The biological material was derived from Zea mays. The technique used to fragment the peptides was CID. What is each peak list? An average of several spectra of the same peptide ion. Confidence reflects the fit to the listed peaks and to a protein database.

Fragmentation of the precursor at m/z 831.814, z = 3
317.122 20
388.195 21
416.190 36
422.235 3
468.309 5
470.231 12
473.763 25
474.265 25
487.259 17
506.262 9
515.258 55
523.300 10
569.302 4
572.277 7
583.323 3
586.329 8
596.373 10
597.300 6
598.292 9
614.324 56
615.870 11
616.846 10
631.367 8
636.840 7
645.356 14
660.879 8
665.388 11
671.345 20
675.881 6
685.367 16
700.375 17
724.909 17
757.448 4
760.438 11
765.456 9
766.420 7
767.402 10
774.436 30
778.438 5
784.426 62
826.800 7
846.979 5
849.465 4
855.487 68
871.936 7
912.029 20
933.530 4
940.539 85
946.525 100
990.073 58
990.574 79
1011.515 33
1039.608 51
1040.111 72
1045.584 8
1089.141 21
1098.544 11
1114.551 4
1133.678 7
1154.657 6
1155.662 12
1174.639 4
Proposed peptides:
1. GQMVVVGLPTKPLQVPAFSLVAGGK (0.99)
Modifications: none
Calculated mass: 2492.4189 Da
Intensity explained: 80%
Residues the ladder does not order: G1-Q2, P9-L13, S19-K25
Interpreted peaks: {"b3": 317.122, "a4": 388.195, "b4": 416.190, "y10^2": 473.763, "y10^2 isotope": 474.265, "a5": 487.259, "b5": 515.258, "y11^2": 523.300, "a6": 586.329, "b6-17": 597.300, "b6": 614.324, "y7": 631.367, "b13^2": 660.879, "internal PTKPLQ": 665.388, "b7": 671.345, "b14^2": 724.909, "b8-18": 766.420, "b8-17": 767.402, "b15^2": 774.436, "y8": 778.438, "b8": 784.426, "y17-17^2": 846.979, "y9": 849.465, "y17^2": 855.487, "y18^2": 912.029, "y19^2": 940.539, "y10": 946.525, "y20^2": 990.073, "y20^2 isotope": 990.574, "y21^2": 1039.608, "y21^2 isotope": 1040.111, "y11": 1045.584, "y22^2": 1089.141, "y23^2": 1154.657}